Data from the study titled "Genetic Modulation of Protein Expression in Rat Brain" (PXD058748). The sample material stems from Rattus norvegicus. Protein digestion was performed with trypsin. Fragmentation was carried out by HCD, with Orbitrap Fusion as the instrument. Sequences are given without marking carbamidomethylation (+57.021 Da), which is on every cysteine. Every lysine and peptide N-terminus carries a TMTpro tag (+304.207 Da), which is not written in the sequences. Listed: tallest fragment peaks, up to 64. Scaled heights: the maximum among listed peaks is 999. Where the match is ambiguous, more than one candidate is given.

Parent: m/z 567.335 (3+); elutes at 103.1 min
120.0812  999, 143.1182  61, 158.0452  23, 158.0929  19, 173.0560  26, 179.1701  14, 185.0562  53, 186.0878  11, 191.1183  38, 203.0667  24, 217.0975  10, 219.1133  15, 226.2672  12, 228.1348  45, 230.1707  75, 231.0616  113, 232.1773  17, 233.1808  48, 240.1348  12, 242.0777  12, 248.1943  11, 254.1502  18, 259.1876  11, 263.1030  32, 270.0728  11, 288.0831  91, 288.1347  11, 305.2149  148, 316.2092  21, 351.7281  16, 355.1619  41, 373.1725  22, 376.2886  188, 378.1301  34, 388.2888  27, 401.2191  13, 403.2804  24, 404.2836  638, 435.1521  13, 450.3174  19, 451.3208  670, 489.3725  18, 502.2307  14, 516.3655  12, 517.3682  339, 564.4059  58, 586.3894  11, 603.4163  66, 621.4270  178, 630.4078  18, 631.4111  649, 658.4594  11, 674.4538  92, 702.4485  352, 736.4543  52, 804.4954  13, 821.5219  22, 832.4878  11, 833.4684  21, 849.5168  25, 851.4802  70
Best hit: VINAFDDGLK
Assignment confidence: 0.99
Calculated mass: 1698.9802 Da
Explained intensity: 88%
Bonds covered: 9 of 9
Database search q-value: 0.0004
Stretches of unproven order: none
Peak identities:
  120.0812 imm(F)
  158.0929 int. NA-CO
  173.0560 int. DG
  186.0878 int. NA
  191.1183 int. AF-CO
  203.0667 int. DD-CO
  219.1133 int. AF
  228.1348 int. IN
  231.0616 int. DD
  263.1030 int. FD
  288.0831 int. DDG
  305.2149 tag ion
  376.2886 a1
  378.1301 int. FDD
  404.2836 b1
  435.1521 int. FDDG
  451.3208 y1
  489.3725 a2
  517.3682 b2
  564.4059 y2
  603.4163 a3
  621.4270 y3
  631.4111 b3
  674.4538 a4
  702.4485 b4
  736.4543 y4
  821.5219 a5
  832.4878 b5-NH3
  833.4684 y5-H2O
  849.5168 b5
  851.4802 y5